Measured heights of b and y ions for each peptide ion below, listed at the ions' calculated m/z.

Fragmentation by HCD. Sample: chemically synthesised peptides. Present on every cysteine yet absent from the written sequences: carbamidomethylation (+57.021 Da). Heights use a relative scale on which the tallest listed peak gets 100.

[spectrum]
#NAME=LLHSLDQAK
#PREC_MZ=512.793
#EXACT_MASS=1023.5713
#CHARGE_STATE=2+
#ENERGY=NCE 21
m/z|相対強度|帰属
227.175|4|b2
346.208|4|y3
364.234|15|b3
399.709|100|y7++
456.251|15|y8++
661.352|22|y6
679.377|7|b6
798.410|19|y7
878.473|4|b8

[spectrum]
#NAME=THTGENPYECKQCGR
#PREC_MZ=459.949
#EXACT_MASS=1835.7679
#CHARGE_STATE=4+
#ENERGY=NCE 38
m/z|相対強度|帰属
175.119|15|y1
232.140|21|y2
239.114|100|b2
263.616|2|b5++
324.666|13|y5++
340.162|22|b3
392.171|60|y3
397.183|17|b4
399.843|8|y9+++
404.681|34|y6++
469.203|14|y7++
520.230|77|y4
526.226|30|b5
550.734|35|y8++
599.261|17|y9++
640.269|41|b6
648.325|38|y5
808.355|36|y6
937.398|25|y7
1100.461|11|y8

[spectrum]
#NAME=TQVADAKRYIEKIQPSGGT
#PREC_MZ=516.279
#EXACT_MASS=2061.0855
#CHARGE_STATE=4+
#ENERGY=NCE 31
m/z|相対強度|帰属
120.066|45|y1
177.087|8|y2
230.114|100|b2
329.182|16|b3
418.193|7|y5
516.623|8|y14+++
517.275|10|b9++
548.974|6|b14+++
578.644|3|y16+++
611.667|9|y17+++
629.343|9|b17+++
638.338|2|b11++
648.350|10|b18+++
654.353|6|y18+++
702.386|4|b12++
714.378|2|b7
774.431|3|y14++
822.957|9|b14++
867.463|6|y16++